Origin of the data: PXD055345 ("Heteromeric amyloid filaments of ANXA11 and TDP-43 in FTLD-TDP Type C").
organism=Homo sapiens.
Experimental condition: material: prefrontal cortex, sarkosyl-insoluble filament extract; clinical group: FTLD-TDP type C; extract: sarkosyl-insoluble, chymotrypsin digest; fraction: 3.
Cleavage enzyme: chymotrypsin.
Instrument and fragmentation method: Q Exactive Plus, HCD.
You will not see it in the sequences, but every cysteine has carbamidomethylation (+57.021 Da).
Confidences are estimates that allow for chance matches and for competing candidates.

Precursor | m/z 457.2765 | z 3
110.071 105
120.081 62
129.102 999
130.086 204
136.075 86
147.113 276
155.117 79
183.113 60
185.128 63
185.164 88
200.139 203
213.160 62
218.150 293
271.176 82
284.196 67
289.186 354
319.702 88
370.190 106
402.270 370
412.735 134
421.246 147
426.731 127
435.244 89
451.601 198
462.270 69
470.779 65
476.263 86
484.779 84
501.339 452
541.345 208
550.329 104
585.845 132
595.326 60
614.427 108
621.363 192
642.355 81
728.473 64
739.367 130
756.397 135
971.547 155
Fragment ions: 147.113 = y1; 218.150 = y2; 289.186 = y3; 402.270 = y4; 501.339 = y5; 614.427 = y6; 971.547 = y10; 550.329 = y11++; 585.845 = y12++; 621.363 = y13++; 200.139 = b2; 271.176 = b3; 642.355 = b7; 756.397 = b8; 435.244 = b9++; 484.779 = b10++; 129.102 = y1-H2O; 130.086 = y1-NH3; 183.113 = b2-NH3; 739.367 = b8-NH3; 370.190 = b8-NH3++; 426.731 = b9-NH3++; 476.263 = b10-NH3++; 451.601 = precursor-NH3+++; 185.128 = int(IA); 185.164 = int(IV-CO); 213.160 = int(IV); 284.196 = int(VIA)
Call: KAAKDGANIVIAAK
Assignment confidence: very strong
PTMs: none; Molecular formula: C60H108N18O18; Mass error: -0.9 ppm; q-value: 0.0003; Protein: Hydroxysteroid dehydrogenase-like protein 2 (HSDL2, Q6YN16); Location: 29-42; Taxon: Homo sapiens; Termini: one end was not made by the enzyme; Order taken from the database: D5-A7